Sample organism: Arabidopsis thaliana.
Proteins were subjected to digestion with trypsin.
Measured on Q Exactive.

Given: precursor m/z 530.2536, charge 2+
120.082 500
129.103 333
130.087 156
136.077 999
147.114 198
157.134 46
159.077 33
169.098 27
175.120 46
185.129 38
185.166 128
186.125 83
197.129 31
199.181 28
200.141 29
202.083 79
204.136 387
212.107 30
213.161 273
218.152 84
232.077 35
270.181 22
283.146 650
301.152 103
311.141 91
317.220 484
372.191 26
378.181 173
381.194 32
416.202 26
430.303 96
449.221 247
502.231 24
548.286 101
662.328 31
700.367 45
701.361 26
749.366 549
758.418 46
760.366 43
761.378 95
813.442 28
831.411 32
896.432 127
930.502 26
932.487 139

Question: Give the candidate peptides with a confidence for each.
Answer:
#1 YFSNVAC(cam)AK: confident, 99%

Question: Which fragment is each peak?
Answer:
m/z 120.082: imm F
m/z 129.103: y1-H2O
m/z 130.087: y1-NH3
m/z 136.077: imm Y
m/z 147.114: y1
m/z 200.141: y2-H2O
m/z 202.083: internal SN
m/z 218.152: y2
m/z 232.077: internal AC(cam)
m/z 283.146: a2
m/z 301.152: internal SNV
m/z 311.141: b2
m/z 372.191: internal SNVA
m/z 378.181: y3
m/z 449.221: y4
m/z 548.286: y5
m/z 662.328: y6
m/z 749.366: y7
m/z 896.432: y8

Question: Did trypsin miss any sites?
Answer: Missed cleavages: none.

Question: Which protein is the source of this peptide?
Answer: 3-hydroxyisobutyryl-CoA hydrolase-like protein 3, mitochondrial (At4g13360, Q9T0K7), residues 337 to 345 (shared; other genes: 2).

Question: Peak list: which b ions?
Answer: b2.